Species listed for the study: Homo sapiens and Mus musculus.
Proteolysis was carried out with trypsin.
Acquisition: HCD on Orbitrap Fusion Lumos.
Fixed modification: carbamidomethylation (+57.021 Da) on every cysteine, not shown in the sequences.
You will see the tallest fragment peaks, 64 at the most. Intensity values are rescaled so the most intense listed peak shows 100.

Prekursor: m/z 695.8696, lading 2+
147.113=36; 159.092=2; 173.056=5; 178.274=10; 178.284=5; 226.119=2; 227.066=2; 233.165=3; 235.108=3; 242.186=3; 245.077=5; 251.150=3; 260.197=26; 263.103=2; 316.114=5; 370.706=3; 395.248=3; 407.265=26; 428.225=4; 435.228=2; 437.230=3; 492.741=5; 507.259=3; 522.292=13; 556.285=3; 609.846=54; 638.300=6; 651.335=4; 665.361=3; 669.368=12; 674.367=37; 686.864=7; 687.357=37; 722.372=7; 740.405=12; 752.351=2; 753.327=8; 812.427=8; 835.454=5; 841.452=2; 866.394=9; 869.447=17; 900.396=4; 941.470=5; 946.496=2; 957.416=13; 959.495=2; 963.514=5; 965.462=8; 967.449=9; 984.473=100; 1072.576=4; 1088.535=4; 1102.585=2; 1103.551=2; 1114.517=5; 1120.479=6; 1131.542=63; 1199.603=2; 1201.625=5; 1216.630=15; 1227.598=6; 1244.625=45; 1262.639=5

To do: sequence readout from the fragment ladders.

The precursor is at m/z 695.8696, its charge is 2+, and its neutral mass is 1389.725 Da.

Here is the y series, read from the C-terminus and starting from water plus a proton (19.018):
y1 147.113: +128.095 = K
y2 260.197: +113.084 = L/I
y3 407.265: +147.068 = F
y4 522.292: +115.027 = D
y5 651.335: +129.043 = E
y6 722.372: +71.037 = A
y7 835.454: +113.082 = L/I
y8 963.514: +128.060 = Q
Last y -> MH+ (whole peptide): 427.22 = an open gap

b-ion series, N-terminus onward, starting at 1.007 (a proton):
b? 173.056: +172.049 = possibly D + G
b? 428.225: +255.169 = possibly R + V
b? 556.285: +128.060 = Q
b? 669.368: +113.083 = L/I
b? 740.405: +71.037 = A
b? 869.447: +129.042 = E
b? 984.473: +115.026 = D
b? 1131.542: +147.069 = F
b? 1244.625: +113.083 = L/I
The whole peptide (MH+ - H2O) lies 128.10 above the last b ion, matching K

Partial sequence: [172.049][255.169]QLAEDFLK. L is written for L/I.

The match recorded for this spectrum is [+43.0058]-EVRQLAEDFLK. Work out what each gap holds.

172.049: [+43.0058]-E, 172.048 by calculation
255.169: VR, 255.170 by calculation
Its calculated mass is 1389.725 Da, and the precursor gives 1389.725.

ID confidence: highly likely, 85%
Fragment ions:
- 984.473: b8
- 1131.542: b9
- 609.846: y10²⁺
- 1244.625: b10
- 687.357: parent-NH3²⁺
- 147.113: y1
- 260.197: y2
- 407.265: y3
- 869.447: b7
- 1216.630: a10
- 522.292: y4
- 669.368: b5
- 740.405: b6
- 967.449: b8-NH3
- 686.864: parent-H2O²⁺
- 722.372: y6
- 1227.598: b10-NH3
- 1114.517: b9-NH3
- 316.114: internal AED
- 492.741: b8²⁺
- 963.514: y8
- 835.454: y7
- 245.077: internal ED
- 173.056: b1
- 428.225: b3
- 651.335: y5
- 235.108: internal DF-CO
- 242.186: y2-H2O
- 370.706: b6²⁺
- 556.285: b4
- 841.452: a7
- 1102.585: y9-NH3
- 1103.551: a9
- 227.066: internal ED-H2O
- 263.103: internal DF
- 435.228: b7²⁺
- 946.496: y8-NH3